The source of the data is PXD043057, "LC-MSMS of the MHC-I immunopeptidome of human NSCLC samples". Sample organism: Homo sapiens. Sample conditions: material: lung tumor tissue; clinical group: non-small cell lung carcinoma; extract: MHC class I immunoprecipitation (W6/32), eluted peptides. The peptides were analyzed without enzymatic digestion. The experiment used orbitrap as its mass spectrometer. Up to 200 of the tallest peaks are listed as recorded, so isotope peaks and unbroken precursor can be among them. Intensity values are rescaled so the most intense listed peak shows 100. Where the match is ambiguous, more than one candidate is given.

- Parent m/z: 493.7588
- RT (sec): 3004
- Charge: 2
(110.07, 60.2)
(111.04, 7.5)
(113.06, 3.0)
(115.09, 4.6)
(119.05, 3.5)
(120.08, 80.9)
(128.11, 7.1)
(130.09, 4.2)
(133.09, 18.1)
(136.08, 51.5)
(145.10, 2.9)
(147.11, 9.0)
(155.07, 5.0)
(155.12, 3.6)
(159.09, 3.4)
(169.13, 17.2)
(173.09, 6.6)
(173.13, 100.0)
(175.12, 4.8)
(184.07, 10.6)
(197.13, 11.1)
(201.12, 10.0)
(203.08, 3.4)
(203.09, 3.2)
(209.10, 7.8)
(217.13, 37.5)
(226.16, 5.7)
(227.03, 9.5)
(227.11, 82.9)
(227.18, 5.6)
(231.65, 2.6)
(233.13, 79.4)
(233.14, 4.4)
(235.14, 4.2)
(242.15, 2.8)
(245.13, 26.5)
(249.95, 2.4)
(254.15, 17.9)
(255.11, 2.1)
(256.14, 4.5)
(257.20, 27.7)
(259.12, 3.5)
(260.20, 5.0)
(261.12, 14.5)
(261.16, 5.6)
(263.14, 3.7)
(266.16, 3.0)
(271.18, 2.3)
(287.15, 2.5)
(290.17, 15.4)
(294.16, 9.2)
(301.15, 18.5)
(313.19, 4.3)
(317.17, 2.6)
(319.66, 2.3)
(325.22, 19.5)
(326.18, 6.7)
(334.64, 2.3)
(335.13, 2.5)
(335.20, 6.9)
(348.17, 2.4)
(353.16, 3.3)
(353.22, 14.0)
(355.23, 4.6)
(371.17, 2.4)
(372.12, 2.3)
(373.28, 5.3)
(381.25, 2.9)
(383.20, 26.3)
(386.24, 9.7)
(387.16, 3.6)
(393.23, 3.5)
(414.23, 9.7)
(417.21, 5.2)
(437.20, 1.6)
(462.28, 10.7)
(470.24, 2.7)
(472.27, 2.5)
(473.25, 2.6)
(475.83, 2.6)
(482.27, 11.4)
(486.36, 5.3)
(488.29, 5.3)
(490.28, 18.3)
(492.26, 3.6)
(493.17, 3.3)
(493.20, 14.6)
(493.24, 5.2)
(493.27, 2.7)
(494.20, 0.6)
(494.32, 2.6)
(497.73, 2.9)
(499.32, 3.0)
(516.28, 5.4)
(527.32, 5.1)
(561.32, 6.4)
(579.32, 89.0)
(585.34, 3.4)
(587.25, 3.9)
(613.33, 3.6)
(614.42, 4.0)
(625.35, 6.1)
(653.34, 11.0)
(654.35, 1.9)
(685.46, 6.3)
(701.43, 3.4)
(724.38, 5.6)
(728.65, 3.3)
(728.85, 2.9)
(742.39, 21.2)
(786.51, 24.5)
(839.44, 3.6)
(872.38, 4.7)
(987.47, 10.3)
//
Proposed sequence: FPYPVGVHA (prob. 0.99)
Mods: none; Error: +0.9 ppm; Share of listed intensity explained: 55%; Cleavages seen: 7 of 8; Measured neutral mass: 985.503 Da; Order not shown by the fragments: H8-A9
Marked peaks:
227.11 → y2
326.18 → y3
383.20 → y4
482.27 → y5
579.32 → y6
290.17 → y6(2+)
742.39 → y7
839.44 → y8
245.13 → b2
209.10 → y2-H2O
217.13 → a2
169.13 → internal PV-CO
197.13 → internal PV
233.13 → internal PY-CO
254.15 → internal PVG
261.12 → internal PY
294.16 → internal GVH
353.22 → internal PVGV
393.23 → internal VGVH
417.21 → internal YPVG
490.28 → internal PVGVH
613.33 → internal PYPVGV
110.07 → immonium H
120.08 → immonium F
136.08 → immonium Y
Further peaks fit a co-eluting peptide: TVTAQILLK, charge 2, m/z 493.82; its peaks: y1 147.11, b2 201.12, y2 260.20, y3 373.28, y4 486.36, y5 614.42, y6 685.46, y7 786.51